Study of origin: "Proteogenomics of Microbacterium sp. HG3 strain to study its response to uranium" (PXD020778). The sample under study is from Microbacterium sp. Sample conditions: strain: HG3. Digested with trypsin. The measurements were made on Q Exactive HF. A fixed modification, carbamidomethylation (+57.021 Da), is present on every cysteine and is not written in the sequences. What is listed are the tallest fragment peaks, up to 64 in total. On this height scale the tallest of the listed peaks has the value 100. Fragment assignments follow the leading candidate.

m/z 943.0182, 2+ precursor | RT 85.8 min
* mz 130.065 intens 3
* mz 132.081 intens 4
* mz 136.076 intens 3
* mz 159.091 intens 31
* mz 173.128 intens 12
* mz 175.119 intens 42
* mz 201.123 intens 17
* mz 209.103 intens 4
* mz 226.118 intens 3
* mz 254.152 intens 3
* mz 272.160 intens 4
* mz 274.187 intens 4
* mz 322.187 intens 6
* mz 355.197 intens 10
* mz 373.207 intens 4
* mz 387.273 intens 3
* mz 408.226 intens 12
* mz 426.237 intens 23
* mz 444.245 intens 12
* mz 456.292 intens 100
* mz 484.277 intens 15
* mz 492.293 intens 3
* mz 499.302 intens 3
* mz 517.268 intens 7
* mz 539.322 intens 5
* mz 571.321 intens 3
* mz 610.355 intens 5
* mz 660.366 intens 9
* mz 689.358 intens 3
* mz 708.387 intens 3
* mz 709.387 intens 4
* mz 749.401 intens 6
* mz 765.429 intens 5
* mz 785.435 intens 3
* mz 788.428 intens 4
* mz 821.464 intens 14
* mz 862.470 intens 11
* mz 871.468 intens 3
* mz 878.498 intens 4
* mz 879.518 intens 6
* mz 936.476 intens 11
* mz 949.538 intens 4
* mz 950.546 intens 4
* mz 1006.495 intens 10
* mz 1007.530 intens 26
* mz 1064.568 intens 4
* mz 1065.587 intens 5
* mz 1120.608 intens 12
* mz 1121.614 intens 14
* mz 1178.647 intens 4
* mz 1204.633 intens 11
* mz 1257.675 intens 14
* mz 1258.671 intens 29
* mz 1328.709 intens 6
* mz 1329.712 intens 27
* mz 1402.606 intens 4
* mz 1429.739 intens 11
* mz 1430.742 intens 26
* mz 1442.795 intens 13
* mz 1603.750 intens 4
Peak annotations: 456.292 -> y4, 175.119 -> y1, 1007.530 -> y9, 426.237 -> b5-H2O, 201.123 -> b2, 1121.614 -> y10 isotope, 821.464 -> y7, 1257.675 -> y11, 444.245 -> b5, 173.128 -> a2, 1120.608 -> y10, 936.476 -> y8, 1429.739 -> b14, 355.197 -> b4-H2O, 322.187 -> int IAH, 1328.709 -> y12, 610.355 -> b7-H2O, 765.429 -> b8, 539.322 -> b6-H2O, 878.498 -> b9, 272.160 -> b3, 1064.568 -> b11, 209.103 -> int AH, 950.546 -> b10 isotope, 949.538 -> b10, 373.207 -> b4, 708.387 -> y6, 571.321 -> y5, 254.152 -> b3-H2O
First choice: SLATAIAHLADIHDPLAR (confidence 99%)
Chemical formula: C83H137N25O25
Theoretical neutral mass: 1884.0217 Da
Precursor error: +0.1 ppm
Explained intensity: 58%
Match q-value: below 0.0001
Stretches of unproven order: S1-L2, P15-A17
Apparently also in the isolation window: LGLHAADAIVDGAWGQM[Oxidation]VAM[Oxidation]QGTDIVR [z=3] - 274.187 -> y2, 387.273 -> y3, 492.293 -> b5, 660.366 -> y6, 788.428 -> y7, 1006.495 -> y9, 1204.633 -> b13